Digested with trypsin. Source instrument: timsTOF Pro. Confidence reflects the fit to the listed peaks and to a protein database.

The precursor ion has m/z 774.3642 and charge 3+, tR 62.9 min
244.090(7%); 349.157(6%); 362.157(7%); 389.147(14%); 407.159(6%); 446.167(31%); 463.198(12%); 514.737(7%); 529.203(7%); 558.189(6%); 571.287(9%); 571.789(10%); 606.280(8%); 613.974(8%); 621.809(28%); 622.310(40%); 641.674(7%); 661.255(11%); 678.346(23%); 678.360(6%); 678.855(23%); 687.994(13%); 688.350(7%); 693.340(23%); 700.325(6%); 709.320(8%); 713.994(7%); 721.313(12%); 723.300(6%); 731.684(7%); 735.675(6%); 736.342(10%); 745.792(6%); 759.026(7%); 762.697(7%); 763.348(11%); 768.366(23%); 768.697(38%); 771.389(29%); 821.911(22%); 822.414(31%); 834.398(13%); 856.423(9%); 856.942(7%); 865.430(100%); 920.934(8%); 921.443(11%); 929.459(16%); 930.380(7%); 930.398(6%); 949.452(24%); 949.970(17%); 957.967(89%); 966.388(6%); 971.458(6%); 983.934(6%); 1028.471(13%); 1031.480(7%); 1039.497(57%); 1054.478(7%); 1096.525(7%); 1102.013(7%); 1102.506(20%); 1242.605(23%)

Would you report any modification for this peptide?
None.

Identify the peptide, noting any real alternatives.
ENYGQSTWITLGHLDQDSTR, probability 99%

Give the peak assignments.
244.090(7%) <b2>; 349.157(6%) <none>; 362.157(7%) <none>; 389.147(14%) <b3-H2O>; 407.159(6%) <b3>; 446.167(31%) <b4-H2O>; 463.198(12%) <none>; 514.737(7%) <y9++>; 529.203(7%) <none>; 558.189(6%) <none>; 571.287(9%) <y10++>; 571.789(10%) <y10++ isotope>; 606.280(8%) <y5>; 613.974(8%) <none>; 621.809(28%) <y11++>; 622.310(40%) <y11++ isotope>; 641.674(7%) <none>; 661.255(11%) <b6-H2O>; 678.346(23%) <y12++>; 678.360(6%) <none>; 678.855(23%) <none>; 687.994(13%) <none>; 688.350(7%) <none>; 693.340(23%) <y18+++>; 700.325(6%) <none>; 709.320(8%) <none>; 713.994(7%) <none>; 721.313(12%) <y6>; 723.300(6%) <none>; 731.684(7%) <none>; 735.675(6%) <none>; 736.342(10%) <none>; 745.792(6%) <none>; 759.026(7%) <none>; 762.697(7%) <none>; 763.348(11%) <none>; 768.366(23%) <precursor-H2O+++>; 768.697(38%) <precursor-NH3+++>; 771.389(29%) <y13++>; 821.911(22%) <y14++>; 822.414(31%) <y14++ isotope>; 834.398(13%) <y7>; 856.423(9%) <y15-H2O++>; 856.942(7%) <none>; 865.430(100%) <y15++>; 920.934(8%) <y16-NH3++>; 921.443(11%) <y16-NH3++ isotope>; 929.459(16%) <y16++>; 930.380(7%) <none>; 930.398(6%) <none>; 949.452(24%) <y17-NH3++>; 949.970(17%) <none>; 957.967(89%) <y17++>; 966.388(6%) <b8>; 971.458(6%) <y8>; 983.934(6%) <none>; 1028.471(13%) <y9>; 1031.480(7%) <none>; 1039.497(57%) <y18++>; 1054.478(7%) <none>; 1096.525(7%) <y19++>; 1102.013(7%) <none>; 1102.506(20%) <none>; 1242.605(23%) <y11>